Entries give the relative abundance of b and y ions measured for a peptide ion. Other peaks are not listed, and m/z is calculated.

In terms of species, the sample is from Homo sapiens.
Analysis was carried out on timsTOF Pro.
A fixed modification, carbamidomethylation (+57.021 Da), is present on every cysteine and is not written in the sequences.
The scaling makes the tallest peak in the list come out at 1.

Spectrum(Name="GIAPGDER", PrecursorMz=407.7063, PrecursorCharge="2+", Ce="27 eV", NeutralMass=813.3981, peaks=[(304.1616,0.339,"y2"),(339.2027,0.224,"b4"),(419.1885,0.202,"y3"),(476.2100,0.500,"y4"),(573.2627,1.000,"y5"),(644.2998,0.466,"y6")])

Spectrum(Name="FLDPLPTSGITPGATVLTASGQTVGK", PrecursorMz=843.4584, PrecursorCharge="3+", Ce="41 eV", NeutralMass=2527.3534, peaks=[(376.1867,0.498,"b3"),(404.2504,0.091,"y4"),(473.2395,0.565,"b4"),(481.2693,0.518,"y10^2"),(586.3235,0.372,"b5"),(589.3304,0.470,"y6"),(676.3624,1.000,"y7"),(693.8830,0.613,"y15^2"),(744.4069,0.190,"y16^2"),(747.3995,0.209,"y8"),(784.4240,0.573,"b7"),(848.4472,0.565,"y9"),(871.4560,0.087,"b8"),(928.4775,0.360,"b9"),(961.5313,0.387,"y10"),(1041.5615,0.269,"b10"),(1142.6093,0.431,"b11"),(1161.6473,0.391,"y12"),(1289.7059,0.308,"y14"),(1386.7587,0.221,"y15"),(1487.8064,0.206,"y16")])

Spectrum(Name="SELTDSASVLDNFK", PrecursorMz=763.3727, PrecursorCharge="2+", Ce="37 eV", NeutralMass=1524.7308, peaks=[(294.1812,0.504,"y2"),(408.2242,0.561,"y3"),(431.2137,0.521,"b4"),(523.2511,1.000,"y4"),(546.2406,0.358,"b5"),(633.2726,0.463,"b6"),(636.3351,0.618,"y5"),(704.3098,0.569,"b7"),(735.4036,0.521,"y6"),(822.4356,0.569,"y7"),(893.4727,0.431,"y8"),(980.5048,0.325,"y9"),(1095.5317,0.447,"y10"),(1196.5793,0.488,"y11"),(1309.6635,0.211,"y12")])

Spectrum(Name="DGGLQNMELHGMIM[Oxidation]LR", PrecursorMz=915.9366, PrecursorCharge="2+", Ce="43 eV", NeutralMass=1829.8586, peaks=[(435.2384,0.854,"y3"),(548.3225,1.000,"y4"),(679.3630,0.686,"y5"),(716.3032,0.573,"b7"),(736.3844,0.337,"y6"),(845.3458,0.686,"b8"),(873.4434,0.348,"y7"),(986.5274,0.551,"y8"),(1095.4888,0.528,"b10"),(1115.5699,0.663,"y9"),(1152.5103,0.247,"b11"),(1246.6105,0.753,"y10")])

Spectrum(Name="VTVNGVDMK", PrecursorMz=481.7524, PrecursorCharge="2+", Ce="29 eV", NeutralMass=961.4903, peaks=[(278.1533,0.049,"y2"),(300.1918,0.067,"b3"),(393.1802,0.350,"y3"),(471.2562,0.071,"b5"),(492.2487,0.097,"y4"),(549.2701,0.226,"y5"),(570.3246,0.079,"b6"),(663.3130,0.862,"y6"),(685.3515,0.061,"b7"),(762.3815,1.000,"y7"),(863.4291,0.542,"y8")])

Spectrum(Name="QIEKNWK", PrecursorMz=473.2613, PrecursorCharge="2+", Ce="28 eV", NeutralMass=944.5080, peaks=[(371.1925,0.226,"b3"),(447.2350,0.187,"y3"),(575.3300,0.527,"y4"),(613.3304,0.214,"b5"),(704.3726,1.000,"y5"),(817.4567,0.368,"y6")])

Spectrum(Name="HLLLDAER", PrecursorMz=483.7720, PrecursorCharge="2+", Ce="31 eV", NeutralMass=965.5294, peaks=[(251.1503,0.436,"b2"),(364.2343,0.371,"b3"),(375.1987,1.000,"y3"),(490.2256,0.252,"y4"),(592.3453,0.213,"b5"),(603.3097,0.310,"y5"),(663.3824,0.200,"b6"),(716.3937,0.845,"y6"),(829.4778,0.348,"y7")])

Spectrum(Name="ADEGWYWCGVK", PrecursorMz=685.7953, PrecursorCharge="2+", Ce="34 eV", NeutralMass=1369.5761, peaks=[(303.2027,0.368,"y3"),(373.1354,0.335,"b4"),(463.2333,0.335,"y4"),(559.2147,0.360,"b5"),(649.3126,0.318,"y5"),(722.2780,0.128,"b6"),(812.3760,1.000,"y6"),(908.3574,0.293,"b7"),(998.4553,0.178,"y7"),(1055.4768,0.339,"y8"),(1068.3879,0.178,"b8"),(1125.4094,0.355,"b9"),(1184.5193,0.178,"y9")])

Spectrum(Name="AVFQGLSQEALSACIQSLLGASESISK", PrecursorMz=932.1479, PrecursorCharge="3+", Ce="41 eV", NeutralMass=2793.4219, peaks=[(234.1448,0.207,"y2"),(503.2613,0.398,"b5"),(563.3035,0.174,"y5"),(610.3301,0.342,"y12^2"),(616.3453,0.253,"b6"),(650.3356,0.309,"y6"),(666.8721,0.326,"y13^2"),(703.3774,0.388,"b7"),(721.3727,0.247,"y7"),(778.3941,1.000,"y8"),(831.4359,0.109,"b8"),(891.4782,0.724,"y9"),(960.4785,0.444,"b9"),(1004.5623,0.326,"y10"),(1031.5156,0.227,"b10"),(1091.5942,0.434,"y11"),(1144.5997,0.520,"b11"),(1146.5912,0.164,"y22^2"),(1175.1019,0.266,"y23^2"),(1219.6528,0.349,"y12"),(1302.6688,0.191,"b13"),(1650.8367,0.112,"y16")])

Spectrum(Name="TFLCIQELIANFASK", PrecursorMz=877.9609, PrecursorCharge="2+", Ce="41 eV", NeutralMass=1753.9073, peaks=[(249.1234,0.945,"b2"),(305.1819,0.618,"y3"),(362.2074,0.864,"b3"),(452.2504,0.591,"y4"),(522.2381,0.973,"b4"),(566.2933,0.527,"y5"),(635.3221,0.782,"b5"),(637.3304,0.754,"y6"),(750.4145,0.509,"y7"),(763.3807,0.600,"b6"),(863.4985,0.736,"y8"),(892.4233,1.000,"b7"),(992.5411,0.636,"y9"),(1005.5074,0.655,"b8"),(1118.5914,0.673,"b9"),(1120.5997,0.573,"y10"),(1233.6837,0.991,"y11"),(1303.6715,0.300,"b11"),(1393.7144,0.827,"y12")])

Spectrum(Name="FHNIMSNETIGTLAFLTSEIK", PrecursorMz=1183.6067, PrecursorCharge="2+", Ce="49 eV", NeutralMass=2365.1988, peaks=[(399.1775,1.000,"b3"),(476.2715,0.857,"y4"),(512.2616,0.821,"b4"),(643.3021,0.277,"b5"),(690.4033,0.402,"y6"),(908.5088,0.732,"y8"),(1021.5928,0.661,"y9"),(1074.4673,0.464,"b9"),(1187.5514,0.634,"b10")])

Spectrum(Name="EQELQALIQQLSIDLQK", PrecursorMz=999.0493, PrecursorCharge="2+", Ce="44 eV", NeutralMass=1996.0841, peaks=[(500.2351,0.517,"b4"),(503.2824,0.733,"y4"),(628.2937,0.991,"b5"),(699.3308,1.000,"b6"),(703.3985,0.561,"y6"),(812.4149,0.655,"b7"),(816.4825,0.991,"y7"),(944.5411,0.414,"y8"),(1053.5575,0.664,"b9"),(1072.5997,0.586,"y9"),(1181.6161,0.362,"b10"),(1298.7678,0.474,"y11"),(1369.8049,0.689,"y12")])